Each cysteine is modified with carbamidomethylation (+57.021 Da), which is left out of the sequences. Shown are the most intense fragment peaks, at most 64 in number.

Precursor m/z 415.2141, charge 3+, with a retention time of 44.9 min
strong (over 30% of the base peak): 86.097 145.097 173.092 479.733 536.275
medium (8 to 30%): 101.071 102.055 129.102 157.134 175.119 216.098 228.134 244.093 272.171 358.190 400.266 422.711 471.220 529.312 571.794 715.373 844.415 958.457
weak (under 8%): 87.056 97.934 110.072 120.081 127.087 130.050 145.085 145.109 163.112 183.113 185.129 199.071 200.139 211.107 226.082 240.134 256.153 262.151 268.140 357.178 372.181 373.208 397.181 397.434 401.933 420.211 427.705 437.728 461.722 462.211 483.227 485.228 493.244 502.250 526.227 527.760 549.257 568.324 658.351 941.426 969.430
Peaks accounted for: 175.119 y1 +R, 272.171 y2 +P, 400.266 y3 +K, 529.312 y4 +E, 658.351 y5 +E, 715.373 y6 +G, 358.190 y6++, 844.415 y7 +E, 422.711 y7++, 958.457 y8 +N, 479.733 y8++, 536.275 y9++ +I, 571.794 y10++ +A, 173.092 b2 +TA, 256.153 y4-H2O++, 941.426 y8-NH3, 471.220 y8-NH3++, 527.760 y9-NH3++, 145.097 a2, 157.134 internal AI-CO, 185.129 internal AI, 200.139 internal IN-CO, 216.098 internal NE-CO, 226.082 internal NE-H2O, 228.134 internal IN, 244.093 internal NE, 357.178 internal INE, 86.097 imm. L/I, 87.056 imm. N, 102.055 imm. E
Call: TAINEGEEKPR 99%
Molecular formula: C51H86N16O20 | Calculated monoisotopic mass: 1242.6204 Da | Precursor error: +0.0 ppm | Matched intensity: 79% | Bonds covered: 10 of 10 | Neutral mass: 1242.620 Da | Order taken from the database: none

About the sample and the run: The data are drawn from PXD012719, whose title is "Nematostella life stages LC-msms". Sample source (organism): Nematostella vectensis. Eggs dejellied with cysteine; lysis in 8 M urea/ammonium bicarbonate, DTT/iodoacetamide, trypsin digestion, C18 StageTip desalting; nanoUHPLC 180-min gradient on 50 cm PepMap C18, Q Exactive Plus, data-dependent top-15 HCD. Digestion enzyme: trypsin. MS/MS fragmentation: HCD.